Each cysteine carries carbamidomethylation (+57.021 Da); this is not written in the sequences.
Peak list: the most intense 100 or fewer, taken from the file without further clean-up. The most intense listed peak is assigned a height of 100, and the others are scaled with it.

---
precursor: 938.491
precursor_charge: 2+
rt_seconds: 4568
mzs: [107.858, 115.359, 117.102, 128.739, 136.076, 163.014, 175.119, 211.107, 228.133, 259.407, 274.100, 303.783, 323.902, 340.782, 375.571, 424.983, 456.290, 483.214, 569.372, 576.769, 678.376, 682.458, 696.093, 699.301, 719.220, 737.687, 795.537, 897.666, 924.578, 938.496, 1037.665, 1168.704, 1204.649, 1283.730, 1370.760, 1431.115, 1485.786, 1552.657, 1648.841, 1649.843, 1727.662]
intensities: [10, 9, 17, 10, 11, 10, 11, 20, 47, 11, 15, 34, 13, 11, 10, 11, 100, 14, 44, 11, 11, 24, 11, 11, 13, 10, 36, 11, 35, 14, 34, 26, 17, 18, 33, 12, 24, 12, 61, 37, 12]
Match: VQYDSDMLELLLPAIR (near certain)
Chemical formula: C84H138N20O26S
Calculated monoisotopic mass: 1874.9812 Da
Matched intensity: 65%
Cleavages seen: 12 of 15
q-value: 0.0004
From protein: Aminopeptidase (LOC116307796, A0A6P8J852)
Precursor neutral mass: 1874.967 Da
Order not shown by the fragments: V1-Q2, P13-I15
Annotated peaks:
175.119,y1
456.290,y4
569.372,y5
682.458,y6
795.537,y7
924.578,y8
1037.665,y9
1168.704,y10
1283.730,y11
1370.760,y12
1485.786,y13
1648.841,y14
228.133,b2
211.107,b2-NH3
938.496,precursor^2
136.076,immonium Y
1649.843,y14 13C

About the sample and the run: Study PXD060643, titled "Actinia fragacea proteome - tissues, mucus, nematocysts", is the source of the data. The sample was sourced from Actinia fragacea. Experimental condition: extract: SDT buffer protein extract, trypsin digest. Cleaved with trypsin. Data were collected with HCD fragmentation on Q Exactive HF.